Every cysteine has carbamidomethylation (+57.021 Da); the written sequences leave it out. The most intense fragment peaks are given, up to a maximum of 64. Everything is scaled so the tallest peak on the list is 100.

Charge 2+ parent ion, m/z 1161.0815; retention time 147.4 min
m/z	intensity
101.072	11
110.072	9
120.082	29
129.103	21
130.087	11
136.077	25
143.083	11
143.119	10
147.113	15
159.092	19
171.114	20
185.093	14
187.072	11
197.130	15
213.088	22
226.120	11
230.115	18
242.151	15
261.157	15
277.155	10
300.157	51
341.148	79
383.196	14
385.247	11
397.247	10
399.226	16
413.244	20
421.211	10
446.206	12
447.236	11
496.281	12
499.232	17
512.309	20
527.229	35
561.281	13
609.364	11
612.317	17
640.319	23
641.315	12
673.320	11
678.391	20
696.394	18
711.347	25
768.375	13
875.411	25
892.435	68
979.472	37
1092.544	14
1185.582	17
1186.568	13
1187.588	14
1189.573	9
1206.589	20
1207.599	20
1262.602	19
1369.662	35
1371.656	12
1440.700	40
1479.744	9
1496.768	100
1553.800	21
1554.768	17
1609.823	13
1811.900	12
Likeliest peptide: AAVPDQWLAYNLSPSFNWNK
Reliability: 99%
Modified residues: none; Elemental formula: C109H153N27O30; Calculated mass: 2320.1277 Da; From protein: Isocitrate lyase (ICL1, Q9P8Q7); Protein positions: 420-439; Protein's organism: Candida albicans; Neutral mass: 2320.148 Da; Residues the ladder does not order: P4-W7, P14-F16
Assigned peaks:
101.07 → imm(Q)
120.08 → imm(F)
129.10 → y1-H2O
130.09 → y1-NH3
136.08 → imm(Y)
143.08 → b2
147.11 → y1
159.09 → imm(W)
242.15 → b3
261.16 → y2
341.15 → PDQ internal
383.20 → AVPD internal
446.21 → PSFN internal
447.24 → y3
527.23 → PDQW internal
561.28 → y4
711.35 → PDQWLA internal
768.38 → b7
875.41 → y7-NH3
892.44 → y7
979.47 → y8
1092.54 → y9
1189.57 → y10-NH3
1206.59 → y10
1207.60 → y10+i
1369.66 → y11
1440.70 → y12
1553.80 → y13

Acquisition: Taxonomy: Candida albicans. The sample: material: isolated mitochondria; extract: FASP trypsin digest. The peptides result from digestion with trypsin. Acquired on LTQ Orbitrap Elite with HCD.